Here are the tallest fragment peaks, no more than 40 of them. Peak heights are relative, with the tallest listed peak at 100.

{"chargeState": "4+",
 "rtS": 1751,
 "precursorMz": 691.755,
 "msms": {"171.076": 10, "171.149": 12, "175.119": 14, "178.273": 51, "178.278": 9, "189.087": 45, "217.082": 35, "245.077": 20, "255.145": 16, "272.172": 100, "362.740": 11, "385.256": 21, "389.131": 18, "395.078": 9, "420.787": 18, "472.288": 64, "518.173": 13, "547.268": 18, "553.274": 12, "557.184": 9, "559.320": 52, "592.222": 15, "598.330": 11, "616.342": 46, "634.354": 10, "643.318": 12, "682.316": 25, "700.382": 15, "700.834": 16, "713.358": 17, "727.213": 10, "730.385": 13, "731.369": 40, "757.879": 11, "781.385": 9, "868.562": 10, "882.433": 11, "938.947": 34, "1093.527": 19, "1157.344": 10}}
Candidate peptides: {"SEGDEGQADEDEQQDDDM[+15.9949]NGSSLPR, carrying an aluminium ion in place of three protons (+23.958 Da) at an undetermined site": "40%"}
Precursor neutral mass: 2762.991 Da
Explained peaks:
y1	175.12
a2	189.09
b2	217.08
int DE	245.08
y2-NH3	255.15
y2	272.17
y3	385.26
b4	389.13
y4	472.29
b5	518.17
b6-H2O	557.18
y5	559.32
y6-H2O	598.33
y6	616.34
y7-NH3	713.36
y7	730.39
b11	1157.34

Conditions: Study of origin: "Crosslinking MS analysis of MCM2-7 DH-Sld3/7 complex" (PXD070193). The sample was sourced from Saccharomyces cerevisiae. The sample: run type: fraction series; material: purified MCM2-7 double hexamer-Sld3/Sld7 protein complex; treatment: BS3 crosslinking; dose: 5 mM BS3; extract: tryptic peptides, size exclusion enriched crosslinked peptides; fraction: SEC fraction 9. Protein cleavage by trypsin. Source instrument: Orbitrap Fusion Lumos.